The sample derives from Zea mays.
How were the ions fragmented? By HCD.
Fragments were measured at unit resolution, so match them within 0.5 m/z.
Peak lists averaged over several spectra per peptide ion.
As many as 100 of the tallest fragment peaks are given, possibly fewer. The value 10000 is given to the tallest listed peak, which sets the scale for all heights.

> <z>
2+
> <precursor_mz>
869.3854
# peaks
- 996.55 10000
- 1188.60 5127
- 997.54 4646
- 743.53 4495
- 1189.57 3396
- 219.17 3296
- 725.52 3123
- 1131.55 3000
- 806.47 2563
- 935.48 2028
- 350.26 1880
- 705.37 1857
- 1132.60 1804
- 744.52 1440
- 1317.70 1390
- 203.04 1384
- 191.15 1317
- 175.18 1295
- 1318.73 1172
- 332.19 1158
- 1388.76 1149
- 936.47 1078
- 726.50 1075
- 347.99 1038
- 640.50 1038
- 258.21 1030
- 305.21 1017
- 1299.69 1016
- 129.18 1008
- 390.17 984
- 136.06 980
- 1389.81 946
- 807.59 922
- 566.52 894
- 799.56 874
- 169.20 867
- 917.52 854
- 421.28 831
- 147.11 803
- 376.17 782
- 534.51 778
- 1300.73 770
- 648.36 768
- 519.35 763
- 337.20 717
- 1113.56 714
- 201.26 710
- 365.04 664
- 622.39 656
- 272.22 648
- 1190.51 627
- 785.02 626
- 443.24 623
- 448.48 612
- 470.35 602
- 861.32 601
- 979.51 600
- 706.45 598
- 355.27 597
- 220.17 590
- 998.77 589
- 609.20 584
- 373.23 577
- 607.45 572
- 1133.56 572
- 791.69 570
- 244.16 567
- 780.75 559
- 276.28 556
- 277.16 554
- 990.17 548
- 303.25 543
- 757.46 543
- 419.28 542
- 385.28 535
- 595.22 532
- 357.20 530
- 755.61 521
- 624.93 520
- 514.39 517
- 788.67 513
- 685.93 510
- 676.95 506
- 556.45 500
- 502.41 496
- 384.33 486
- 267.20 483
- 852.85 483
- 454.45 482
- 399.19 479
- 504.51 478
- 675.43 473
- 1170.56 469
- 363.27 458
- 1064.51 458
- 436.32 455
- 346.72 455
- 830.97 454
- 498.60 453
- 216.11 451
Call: FAMAEGPVETGEENEK (very strong)
PTMs: none
Calculated mass: 1736.7563 Da
Intensity explained: 44%
Backbone bonds with an ion: 13 of 15
Order not shown by the fragments: F1-A2, P7-V8
Fragment matches:
ion	m/z
y(1)-H2O	129.18
y(1)	147.11
a(2)	191.15
b(2)-H2O	201.26
b(2)	219.17
y(2)-H2O	258.21
y(2)	276.28
b(3)-H2O	332.19
b(3)	350.26
y(3)-NH3	373.23
y(3)	390.17
b(4)	421.28
y(4)	519.35
y(10)²⁺	566.52
b(6)	607.45
y(5)	648.36
y(6)	705.37
y(6)+i	706.45
y(7)	806.47
y(7)+i	807.59
y(8)-H2O	917.52
y(8)	935.48
y(8)+i	936.47
y(10)-H2O	1113.56
y(10)	1131.55
y(10)+i	1132.60
y(11)-H2O	1170.56
y(11)	1188.60
y(11)+i	1189.57
y(12)-H2O	1299.69
y(12)-H2O+i	1300.73
y(12)	1317.70
y(12)+i	1318.73
y(13)	1388.76
y(13)+i	1389.81